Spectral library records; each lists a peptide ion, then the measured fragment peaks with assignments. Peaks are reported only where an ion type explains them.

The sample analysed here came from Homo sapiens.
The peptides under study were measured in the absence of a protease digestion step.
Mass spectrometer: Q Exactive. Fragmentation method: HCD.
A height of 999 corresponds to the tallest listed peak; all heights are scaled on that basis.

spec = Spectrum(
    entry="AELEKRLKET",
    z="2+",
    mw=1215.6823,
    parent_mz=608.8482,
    mzs=[84.045,84.081,86.097,102.055,173.092,201.087,231.098,314.174,484.798,508.810,540.315,549.319,573.337,599.846,646.386,774.484,903.529,968.595,1016.604],
    intensities=[394,752,999,404,559,922,369,197,689,723,541,701,96,525,114,346,264,263,349],
    assignment=["imm(E-H2O)","imm(K-NH3)","imm(L/I)","y1-H2O+","a2+","b2+","y2-H2O+","b3+","b8++","y8++","b9-H2O++","b9++","y9++","precursor-H2O++","y5+","y6+","y7+","b8+","y8+"]
)
Probability correct: 0.99

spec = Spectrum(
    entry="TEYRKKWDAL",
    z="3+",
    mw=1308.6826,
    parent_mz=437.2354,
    mzs=[102.055,132.102,136.076,159.092,203.103,203.139,231.097,431.232,487.765,496.769,540.304,545.272,580.796,589.802,595.820,604.826],
    intensities=[348,999,145,163,569,151,237,143,78,92,663,167,194,859,138,411],
    assignment=["imm(E)","y1+","imm(Y)","imm(W)","a2+","y2+","b2+","precursor-H2O+++","b7-H2O++","b7++","y8++","b8-H2O++","b9-H2O++","b9++","y9-H2O++","y9++"]
)
Probability correct: 0.99

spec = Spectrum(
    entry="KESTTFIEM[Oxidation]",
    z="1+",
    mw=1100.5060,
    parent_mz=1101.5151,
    mzs=[84.081,86.097,166.053,230.150,258.144,277.085,295.096,350.171,408.178,437.206,446.224,463.254,529.260,547.272,555.251,656.294,666.348,676.331,694.340,779.428,789.415,790.401,807.424,918.456,936.467,1037.516,1083.503],
    intensities=[141,36,37,33,45,63,63,35,53,60,42,31,61,124,43,48,77,103,297,139,125,35,653,74,432,999,208],
    assignment=["imm(K-NH3)","imm(L/I)","y1+","a2+","b2+","y2-H2O+","y2+","TTF internal","y3+","STTF internal","b4+","TTFI internal","b5-H2O+","b5+","y4+","y5+","a6+","b6-H2O+","b6+","a7+","b7-H2O+","b7-NH3+","b7+","b8-H2O+","b8+","precursor-CH4SO+","precursor-H2O+"]
)
Probability correct: 0.99

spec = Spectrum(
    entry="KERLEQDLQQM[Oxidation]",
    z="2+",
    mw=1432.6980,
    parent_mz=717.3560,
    mzs=[101.071,166.053,240.135,276.102,277.085,294.112,404.160,405.144,422.170,506.774,535.255,570.805,626.324,634.834,656.370,685.359,708.848,784.432,899.459,1012.542,1112.612,1123.582,1140.603,1268.664],
    intensities=[127,561,101,439,519,545,180,202,126,95,97,302,171,508,188,506,550,185,516,596,84,89,999,252],
    assignment=["imm(Q)","y1+","b2-H2O+","y2-H2O+","y2-NH3+","y2+","y3-H2O+","y3-NH3+","y3+","b8++","y4+","b9++","b10-NH3++","b10++","b5+","precursor-CH4SO++","precursor-NH3++","b6+","b7+","b8+","a9+","b9-NH3+","b9+","b10+"]
)
Probability correct: 0.99

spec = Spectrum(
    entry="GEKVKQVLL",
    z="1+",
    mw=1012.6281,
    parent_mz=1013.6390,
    mzs=[84.081,86.097,228.171,315.166,356.229,356.268,396.225,414.235,455.299,469.316,542.332,600.409,652.379,670.389,699.474,741.459,751.446,752.436,769.456,827.573,854.543,864.537,865.519,882.541,995.631],
    intensities=[87,57,35,123,37,29,112,420,33,47,248,351,206,334,95,71,143,81,999,77,70,75,61,937,161],
    assignment=["imm(K-NH3)","imm(L/I)","KV internal","b3+","VKQ internal","KVK internal","b4-H2O+","b4+","VKQV internal","KQVL internal","b5+","y5+","b6-H2O+","b6+","y6+","a7+","b7-H2O+","b7-NH3+","b7+","y7+","a8+","b8-H2O+","b8-NH3+","b8+","precursor-H2O+"]
)
Probability correct: 0.99